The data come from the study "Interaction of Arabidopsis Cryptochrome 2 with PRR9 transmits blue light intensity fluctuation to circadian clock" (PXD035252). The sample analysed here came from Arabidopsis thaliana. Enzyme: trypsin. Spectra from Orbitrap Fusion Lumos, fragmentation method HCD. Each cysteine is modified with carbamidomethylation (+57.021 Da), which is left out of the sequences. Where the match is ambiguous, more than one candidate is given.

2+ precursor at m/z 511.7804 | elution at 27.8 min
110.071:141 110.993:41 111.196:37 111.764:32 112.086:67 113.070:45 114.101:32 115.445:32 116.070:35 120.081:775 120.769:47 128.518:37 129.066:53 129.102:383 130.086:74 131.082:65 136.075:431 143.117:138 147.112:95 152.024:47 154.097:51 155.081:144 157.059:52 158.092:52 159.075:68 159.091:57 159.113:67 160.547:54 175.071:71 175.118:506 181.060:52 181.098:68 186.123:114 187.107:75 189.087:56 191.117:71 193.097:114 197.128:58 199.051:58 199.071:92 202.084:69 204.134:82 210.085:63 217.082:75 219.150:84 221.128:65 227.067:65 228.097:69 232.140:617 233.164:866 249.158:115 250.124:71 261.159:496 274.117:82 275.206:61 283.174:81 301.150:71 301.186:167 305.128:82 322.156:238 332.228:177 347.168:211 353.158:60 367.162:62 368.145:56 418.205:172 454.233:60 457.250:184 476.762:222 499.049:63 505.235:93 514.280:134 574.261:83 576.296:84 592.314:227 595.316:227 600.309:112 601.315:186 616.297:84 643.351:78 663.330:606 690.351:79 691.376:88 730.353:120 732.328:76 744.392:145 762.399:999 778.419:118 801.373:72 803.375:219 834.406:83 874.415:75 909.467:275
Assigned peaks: 147.112 -> y1 | 275.206 -> y2 | 332.228 -> y3 | 663.330 -> y6 | 762.399 -> y7 | 909.467 -> y8 | 261.159 -> b2 | 576.296 -> b5 | 129.102 -> y1-18 | 130.086 -> y1-17 | 744.392 -> y7-18 | 233.164 -> a2 | 301.150 -> internal-DGK | 120.081 -> immonium F
Sequences that fit:
  LFVSEDGKK (99%)
Calculated monoisotopic mass: 1021.5444 Da
Mass error: +1.8 ppm
Share of listed intensity explained: 38%
Backbone bonds with an ion: 7 of 8
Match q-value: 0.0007